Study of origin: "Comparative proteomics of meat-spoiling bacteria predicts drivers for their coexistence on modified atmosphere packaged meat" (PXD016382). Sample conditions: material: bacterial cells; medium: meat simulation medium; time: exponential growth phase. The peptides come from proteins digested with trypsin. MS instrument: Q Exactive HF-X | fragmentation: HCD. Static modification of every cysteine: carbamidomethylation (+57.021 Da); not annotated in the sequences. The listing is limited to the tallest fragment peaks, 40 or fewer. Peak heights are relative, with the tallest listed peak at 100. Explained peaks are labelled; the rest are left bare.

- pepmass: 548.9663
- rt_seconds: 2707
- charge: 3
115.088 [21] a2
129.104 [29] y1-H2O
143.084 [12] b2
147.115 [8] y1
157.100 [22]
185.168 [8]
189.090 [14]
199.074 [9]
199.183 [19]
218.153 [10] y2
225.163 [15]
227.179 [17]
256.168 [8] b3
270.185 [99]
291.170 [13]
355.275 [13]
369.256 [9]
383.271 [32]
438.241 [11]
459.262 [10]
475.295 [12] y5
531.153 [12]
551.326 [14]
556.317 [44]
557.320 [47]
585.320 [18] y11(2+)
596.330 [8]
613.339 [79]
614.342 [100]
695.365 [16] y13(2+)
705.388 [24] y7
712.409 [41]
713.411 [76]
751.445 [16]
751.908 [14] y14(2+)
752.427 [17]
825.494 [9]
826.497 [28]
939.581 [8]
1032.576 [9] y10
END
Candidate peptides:
- AAIGYHDLVTESGLAK | 0.99
PTMs: none
Molecular formula: C73H117N19O24
Bond coverage: 8 of 15
Observed mass: 1643.877 Da
Order not shown by the fragments: G4-Y5, D7-V9, T10-E11, S12-L14
Probable co-eluting peptide: GVLLVGPPGTGK, 2+, precursor 547.84. Ions: b2 (157.10) | b3 (270.19) | b4 (383.27) | y5 (459.26) | y6 (556.32) | y7 (613.34) | y8 (712.41) | y9 (825.49)